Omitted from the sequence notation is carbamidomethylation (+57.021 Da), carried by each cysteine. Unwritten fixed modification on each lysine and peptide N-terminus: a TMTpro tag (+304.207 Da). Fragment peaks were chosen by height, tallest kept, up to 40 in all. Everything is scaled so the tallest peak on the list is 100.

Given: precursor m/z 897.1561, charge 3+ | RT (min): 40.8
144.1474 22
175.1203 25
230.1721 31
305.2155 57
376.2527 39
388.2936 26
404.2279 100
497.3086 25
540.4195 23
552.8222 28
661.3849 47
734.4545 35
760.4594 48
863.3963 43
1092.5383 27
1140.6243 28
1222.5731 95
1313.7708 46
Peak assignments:
175.1203,y1 +R
404.2279,y4 +AAS
863.3963,y9
1222.5731,y12 +PYV
376.2527,b1 +A
661.3849,b4 +IGD
760.4594,b5 +V
734.4545,b8 2+ +FQK
1092.5383,y18-NH3 2+
305.2155,tag ion
Putative peptide: AIGDVFQKPYVSGEADAASR
Reliability: 0.90
PTMs: only the fixed ones; Monoisotopic mass: 2688.4368 Da; Error: +3.6 ppm; Share of listed intensity explained: 69%; Backbone bonds with an ion: 7 of 19; Protein: Protein phosphatase 1F (Ppm1f, Q8CGA0); Position in protein: 324-343; Precursor neutral mass: 2688.446 Da; Residues whose order the peaks leave open: I2-D4, F6-K8, P9-V11, S12-D16, A17-S19

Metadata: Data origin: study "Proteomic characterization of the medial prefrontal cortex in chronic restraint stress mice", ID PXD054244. The specimen is from Mus musculus. The sample: material: medial prefrontal cortex. Proteolytic enzyme: trypsin. Acquisition was done on Orbitrap Fusion Lumos.